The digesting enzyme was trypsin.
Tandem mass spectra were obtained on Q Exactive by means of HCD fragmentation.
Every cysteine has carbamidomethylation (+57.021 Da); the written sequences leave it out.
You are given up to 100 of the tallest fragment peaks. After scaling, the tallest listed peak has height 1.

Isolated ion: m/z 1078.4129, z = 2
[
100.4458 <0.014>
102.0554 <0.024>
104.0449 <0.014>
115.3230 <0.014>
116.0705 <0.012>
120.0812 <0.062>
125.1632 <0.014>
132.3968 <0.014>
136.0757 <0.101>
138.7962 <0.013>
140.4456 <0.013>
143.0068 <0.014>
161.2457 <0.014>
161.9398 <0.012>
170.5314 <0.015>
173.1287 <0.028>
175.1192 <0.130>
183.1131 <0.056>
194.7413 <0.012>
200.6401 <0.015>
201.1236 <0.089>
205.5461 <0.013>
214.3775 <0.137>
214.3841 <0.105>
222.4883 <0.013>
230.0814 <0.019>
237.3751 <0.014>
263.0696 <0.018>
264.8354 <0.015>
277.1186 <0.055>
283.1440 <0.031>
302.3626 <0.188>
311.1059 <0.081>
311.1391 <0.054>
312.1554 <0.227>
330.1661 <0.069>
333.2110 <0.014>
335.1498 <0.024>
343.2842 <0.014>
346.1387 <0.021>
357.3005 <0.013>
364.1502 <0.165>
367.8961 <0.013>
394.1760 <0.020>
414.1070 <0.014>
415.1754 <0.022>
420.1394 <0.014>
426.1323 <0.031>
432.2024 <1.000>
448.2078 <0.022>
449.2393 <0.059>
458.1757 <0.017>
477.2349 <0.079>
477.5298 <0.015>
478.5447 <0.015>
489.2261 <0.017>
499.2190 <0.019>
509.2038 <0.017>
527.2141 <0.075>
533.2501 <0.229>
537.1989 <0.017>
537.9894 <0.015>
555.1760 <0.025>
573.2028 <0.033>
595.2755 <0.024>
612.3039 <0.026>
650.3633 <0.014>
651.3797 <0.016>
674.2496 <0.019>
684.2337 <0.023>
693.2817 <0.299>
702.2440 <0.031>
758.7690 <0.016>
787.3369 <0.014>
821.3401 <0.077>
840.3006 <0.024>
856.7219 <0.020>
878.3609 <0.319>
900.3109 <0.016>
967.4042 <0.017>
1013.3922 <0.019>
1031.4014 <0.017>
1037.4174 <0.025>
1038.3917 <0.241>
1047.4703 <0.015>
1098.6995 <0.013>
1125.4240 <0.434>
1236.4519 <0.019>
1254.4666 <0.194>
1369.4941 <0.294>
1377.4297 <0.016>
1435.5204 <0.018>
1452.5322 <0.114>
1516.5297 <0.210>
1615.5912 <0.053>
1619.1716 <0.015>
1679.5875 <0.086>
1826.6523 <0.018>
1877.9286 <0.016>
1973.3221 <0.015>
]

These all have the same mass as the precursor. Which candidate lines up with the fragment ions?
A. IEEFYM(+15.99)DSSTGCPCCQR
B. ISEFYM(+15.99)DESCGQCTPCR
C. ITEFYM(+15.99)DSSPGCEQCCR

Result: B, ISEFYM(+15.99)DESCGQCTPCR.

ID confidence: 0.99
Fragment matches:
| m/z | ion |
|---|---|
| 102.0554 | imm. E |
| 120.0812 | imm. F |
| 136.0757 | imm. Y |
| 173.1287 | a2 |
| 175.1192 | y1 |
| 183.1131 | b2-H2O |
| 201.1236 | b2 |
| 263.0696 | internal M(+15.99)D |
| 277.1186 | internal EF |
| 283.1440 | internal FY-CO |
| 311.1059 | internal YM(+15.99) |
| 311.1391 | internal FY |
| 312.1554 | b3-H2O |
| 330.1661 | b3 |
| 335.1498 | y2 |
| 346.1387 | internal SEF-H2O |
| 364.1502 | internal SEF |
| 415.1754 | y3-NH3 |
| 426.1323 | internal YM(+15.99)D |
| 432.2024 | y3 |
| 449.2393 | a4 |
| 458.1757 | internal FYM(+15.99) |
| 477.2349 | b4 |
| 527.2141 | internal SEFY |
| 533.2501 | y4 |
| 555.1760 | internal YM(+15.99)DE |
| 573.2028 | internal FYM(+15.99)D |
| 693.2817 | y5 |
| 758.7690 | y12²⁺ |
| 787.3369 | b6 |
| 821.3401 | y6 |
| 840.3006 | y13²⁺ |
| 878.3609 | y7 |
| 967.4042 | b8-CH4SO |
| 1013.3922 | b8-H2O |
| 1031.4014 | b8 |
| 1038.3917 | y8 |
| 1125.4240 | y9 |
| 1236.4519 | y10-H2O |
| 1254.4666 | y10 |
| 1369.4941 | y11 |
| 1452.5322 | y12-CH4SO |
| 1516.5297 | y12 |
| 1615.5912 | y13-CH4SO |
| 1679.5875 | y13 |
| 1826.6523 | y14 |